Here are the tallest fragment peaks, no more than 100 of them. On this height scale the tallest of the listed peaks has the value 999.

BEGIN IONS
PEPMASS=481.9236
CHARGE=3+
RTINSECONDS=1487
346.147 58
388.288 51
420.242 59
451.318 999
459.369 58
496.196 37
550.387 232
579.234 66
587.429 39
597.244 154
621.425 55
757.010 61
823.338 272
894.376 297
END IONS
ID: NHPM[Oxidation]TPEAVK[TMTpro]
Match confidence: 0.90
Other contenders: NH[Oxidation]PMTPEAVK[TMTpro] - 0.05
Too few site-determining ions to place the modification firmly.
Modified residues: oxidation on M4 and a TMTpro tag on K10; Elemental formula: C56[13C]7H103N15[15N]2O19S; Calculated monoisotopic mass: 1442.7512 Da; Mass error: -1.6 ppm; Explained intensity: 87%; Organism: Homo sapiens; Measured neutral mass: 1442.749 Da
Marked peaks, assuming the first:
451.318 → y(1)
894.376 → b(8)
823.338 → b(7)
550.387 → y(2)
597.244 → b(5)
579.234 → b(5)-H2O
621.425 → y(3)
496.196 → b(4)

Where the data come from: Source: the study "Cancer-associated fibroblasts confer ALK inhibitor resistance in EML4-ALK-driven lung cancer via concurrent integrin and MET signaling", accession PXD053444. Sample source (organism): Homo sapiens. The proteins were cleaved with trypsin. Data were collected on Q Exactive.